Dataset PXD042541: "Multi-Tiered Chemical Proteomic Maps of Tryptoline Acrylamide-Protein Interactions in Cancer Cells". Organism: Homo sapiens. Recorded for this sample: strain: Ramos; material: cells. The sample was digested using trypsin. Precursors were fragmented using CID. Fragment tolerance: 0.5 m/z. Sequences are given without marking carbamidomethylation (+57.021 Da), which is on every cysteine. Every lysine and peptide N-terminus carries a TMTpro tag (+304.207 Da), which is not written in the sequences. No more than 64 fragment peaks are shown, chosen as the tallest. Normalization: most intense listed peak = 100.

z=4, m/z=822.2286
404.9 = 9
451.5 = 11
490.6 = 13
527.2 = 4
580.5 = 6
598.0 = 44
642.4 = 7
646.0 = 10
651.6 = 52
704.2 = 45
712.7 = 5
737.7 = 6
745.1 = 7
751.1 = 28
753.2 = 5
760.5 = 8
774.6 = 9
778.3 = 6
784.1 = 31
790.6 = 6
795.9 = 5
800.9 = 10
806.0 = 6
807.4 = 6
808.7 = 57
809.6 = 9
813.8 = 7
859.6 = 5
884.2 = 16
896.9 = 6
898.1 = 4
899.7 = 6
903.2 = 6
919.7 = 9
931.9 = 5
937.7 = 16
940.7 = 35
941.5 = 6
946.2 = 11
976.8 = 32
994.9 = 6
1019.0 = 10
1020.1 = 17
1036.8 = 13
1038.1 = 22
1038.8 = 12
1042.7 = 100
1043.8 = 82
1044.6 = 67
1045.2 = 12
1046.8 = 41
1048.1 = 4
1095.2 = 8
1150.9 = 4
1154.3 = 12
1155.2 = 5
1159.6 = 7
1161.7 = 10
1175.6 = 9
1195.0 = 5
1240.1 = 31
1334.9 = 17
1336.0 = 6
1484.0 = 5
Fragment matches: 451.5 y1; 580.5 y2; 808.7 y4; 404.9 y4++; 937.7 y5; 1036.8 y6; 1334.9 y9; 884.2 y10++; 940.7 y11++; 1046.8 y13++; 1154.3 y15++; 737.7 b1; 490.6 b3++; 1195.0 b5; 598.0 b5++; 704.2 b7++; 760.5 b8++; 976.8 b9++; 651.6 b9+++; 751.1 b12+++; 1175.6 b13++; 784.1 b13+++; 1240.1 b14++; 946.2 b17+++; 790.6 y4-H2O; 919.7 y5-H2O; 809.6 y4 isotope; 1336.0 y9 isotope
Putative IDs:
  KLETNPDIKPSNVEPMEK (99%)
Molecular formula: C121[13C]28H249N27[15N]8O43S | Mass error: +1.7 ppm | Measured neutral mass: 3284.885 Da